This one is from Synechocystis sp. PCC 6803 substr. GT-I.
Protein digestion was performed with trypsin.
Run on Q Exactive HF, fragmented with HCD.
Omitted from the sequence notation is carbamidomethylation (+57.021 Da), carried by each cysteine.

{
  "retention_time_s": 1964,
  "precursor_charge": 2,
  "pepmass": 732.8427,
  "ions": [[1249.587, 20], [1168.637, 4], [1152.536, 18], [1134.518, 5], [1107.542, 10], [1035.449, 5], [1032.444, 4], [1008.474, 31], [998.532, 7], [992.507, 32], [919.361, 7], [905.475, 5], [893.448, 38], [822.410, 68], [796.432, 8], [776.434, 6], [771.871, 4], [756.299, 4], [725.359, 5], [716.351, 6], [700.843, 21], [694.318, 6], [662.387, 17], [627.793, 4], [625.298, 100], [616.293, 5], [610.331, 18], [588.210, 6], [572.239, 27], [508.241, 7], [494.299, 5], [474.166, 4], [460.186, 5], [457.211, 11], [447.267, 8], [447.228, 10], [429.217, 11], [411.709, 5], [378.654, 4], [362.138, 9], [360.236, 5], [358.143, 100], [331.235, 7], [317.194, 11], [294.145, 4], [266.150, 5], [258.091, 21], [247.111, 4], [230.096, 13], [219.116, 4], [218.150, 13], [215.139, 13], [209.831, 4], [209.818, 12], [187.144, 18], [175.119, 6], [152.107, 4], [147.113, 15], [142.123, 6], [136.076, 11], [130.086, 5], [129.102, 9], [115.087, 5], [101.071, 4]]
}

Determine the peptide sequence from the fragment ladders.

The precursor ion (m/z 732.8427, charge 2+) has a neutral mass of 1463.671 Da.

For the y series, read from the C-terminus and start from water plus a proton (19.018):
y1 147.113: +128.095 = K
y3 360.236: +213.123 = a gap that could be G + R, or N + V
y4 447.267: +87.031 = S
y5 610.331: +163.064 = Y
y6 725.359: +115.028 = D
y7 822.410: +97.051 = P
y8 893.448: +71.038 = A
y9 1008.474: +115.026 = D
y10 1107.542: +99.068 = V
Going from the last y ion to the whole peptide (MH+): 357.14 = an unassigned stretch

Take a proton (1.007) as the start and read the b series from the N-terminus:
b? 358.143: +357.136 = an unassigned stretch
b? 457.211: +99.068 = V
b? 572.239: +115.028 = D

So far the sequence reads [357.136]VDAPDYS[213.123]K, with masses in place of the unread parts.

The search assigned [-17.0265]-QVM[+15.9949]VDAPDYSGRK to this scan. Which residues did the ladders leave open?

357.136 Da is [-17.0265]-QVM[+15.9949], whose residues add up to 357.136.
213.123 Da is GR, whose residues add up to 213.123.
Calculated mass 1463.671 Da; observed 1463.671 Da.

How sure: 99%
Fragment annotation: {"147.113": "y1", "360.236": "y3", "447.267": "y4", "610.331": "y5", "725.359": "y6", "822.410": "y7", "411.709": "y7++", "893.448": "y8", "447.228": "y8++", "1008.474": "y9", "1107.542": "y10", "627.793": "y11++", "358.143": "b3", "457.211": "b4", "572.239": "b5", "129.102": "y1-H2O", "130.086": "y1-NH3", "294.145": "b3-CH4SO", "508.241": "b5-CH4SO", "429.217": "a4", "700.843": "prec-CH4SO++", "219.116": "internal VM[+15.9949]-CO", "247.111": "internal VM[+15.9949]", "362.138": "internal M[+15.9949]VD", "101.071": "Imm-Q", "136.076": "Imm-Y"}